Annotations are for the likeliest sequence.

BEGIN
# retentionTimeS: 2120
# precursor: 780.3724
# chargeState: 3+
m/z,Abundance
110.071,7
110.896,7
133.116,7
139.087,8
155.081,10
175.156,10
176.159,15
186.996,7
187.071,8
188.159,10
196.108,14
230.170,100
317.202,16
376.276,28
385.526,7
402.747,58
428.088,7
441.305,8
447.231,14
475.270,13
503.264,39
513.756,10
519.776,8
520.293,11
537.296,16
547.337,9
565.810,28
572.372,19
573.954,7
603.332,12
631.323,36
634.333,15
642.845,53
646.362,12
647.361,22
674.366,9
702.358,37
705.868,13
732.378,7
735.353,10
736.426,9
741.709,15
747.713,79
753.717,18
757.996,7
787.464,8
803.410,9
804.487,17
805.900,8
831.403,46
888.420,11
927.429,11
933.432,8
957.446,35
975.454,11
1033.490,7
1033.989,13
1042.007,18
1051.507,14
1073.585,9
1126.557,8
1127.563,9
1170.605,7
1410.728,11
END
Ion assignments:
  376.276 y1 +K[+229.1629]
  804.487 y5
  402.747 y5(2+)
  1073.585 y8 +PGD
  537.296 y8(2+)
  565.810 y9(2+) +G
  642.845 y11(2+) +PG
  317.202 b1 +[+229.1629]-S
  503.264 b3 +GE
  631.323 b4 +Q
  702.358 b5 +A
  831.403 b6 +E
  888.420 b7 +G
  572.372 y3-NH3
  787.464 y5-NH3
  1170.605 y10-NH3
  634.333 y11-NH3(2+)
  1410.728 y13-H3PO4
  705.868 y13-H3PO4(2+)
  805.900 y15-H3PO4(2+)
  957.446 b8-H3PO4
  933.432 b18-H3PO4(2+)
  475.270 a3
  603.332 a4
  674.366 a5
  803.410 a6
  747.713 p-H3PO4(3+)
  155.081 int. PG
  187.071 int. GE
  230.170 tag ion
Putative IDs:
* [+229.1629]-SGEQAEGS[+79.9663]PGGPGDSQGRK[+229.1629], probability 99%
Modifications: a TMT 6/10/11-plex tag on the N-terminus, phosphorylation on S8 and a TMT 6/10/11-plex tag on K19
Formula: C86[13C]8H154N27[15N]2O38P
Theoretical neutral mass: 2338.0956 Da
Error: -0.1 ppm
Bond coverage: 11 of 18
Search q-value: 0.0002
From protein: Cyclin-dependent kinase inhibitor 1 (CDKN1A, P38936)
Taxon: Homo sapiens
Order taken from the database: G2-E3, P9-G10, P12-D14, S15-R18

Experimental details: The sample derives from Homo sapiens. Recorded for this sample: material: biliary tract cancer cells; strain: KKU-100; time: 30 min; extract: Fe(III)-IMAC phosphopeptide enrichment. Peptides were produced with trypsin as the protease. Mass spectrometer: Q Exactive.